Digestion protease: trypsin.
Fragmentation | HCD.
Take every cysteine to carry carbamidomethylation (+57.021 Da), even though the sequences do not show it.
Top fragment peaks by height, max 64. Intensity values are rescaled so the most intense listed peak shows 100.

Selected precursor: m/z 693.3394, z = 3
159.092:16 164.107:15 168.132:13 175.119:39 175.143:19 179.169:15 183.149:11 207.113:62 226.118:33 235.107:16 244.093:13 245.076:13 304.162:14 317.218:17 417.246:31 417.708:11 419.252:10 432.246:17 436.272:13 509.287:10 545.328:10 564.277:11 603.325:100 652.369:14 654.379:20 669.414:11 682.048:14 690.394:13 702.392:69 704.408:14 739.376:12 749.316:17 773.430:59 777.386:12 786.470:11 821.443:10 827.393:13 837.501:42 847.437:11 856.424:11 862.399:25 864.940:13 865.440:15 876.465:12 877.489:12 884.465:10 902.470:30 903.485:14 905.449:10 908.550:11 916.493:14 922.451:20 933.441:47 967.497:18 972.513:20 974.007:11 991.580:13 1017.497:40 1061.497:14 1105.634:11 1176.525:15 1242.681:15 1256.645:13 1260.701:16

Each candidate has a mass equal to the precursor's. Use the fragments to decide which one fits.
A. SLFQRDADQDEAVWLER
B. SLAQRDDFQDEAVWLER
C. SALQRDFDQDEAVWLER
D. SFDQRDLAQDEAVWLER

SFDQRDLAQDEAVWLER, choice D. Matched b and y ions stand at 11 for A, 11 for B, 11 for C and 16 for D.

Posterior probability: 99%
Peak identities:
m/z 159.092: imm W
m/z 175.119: y1
m/z 207.113: a2
m/z 235.107: b2
m/z 244.093: internal DQ
m/z 245.076: internal DE
m/z 304.162: y2
m/z 417.246: y3
m/z 564.277: y9-H2O 2+
m/z 603.325: y4
m/z 702.392: y5
m/z 749.316: b6
m/z 773.430: y6
m/z 856.424: y14-NH3 2+
m/z 862.399: b7
m/z 864.940: y14 2+
m/z 865.440: y14 2+ M+1
m/z 884.465: y7-H2O
m/z 902.470: y7
m/z 905.449: a8
m/z 922.451: y15 2+
m/z 933.441: b8
m/z 1017.497: y8
m/z 1061.497: b9
m/z 1176.525: b10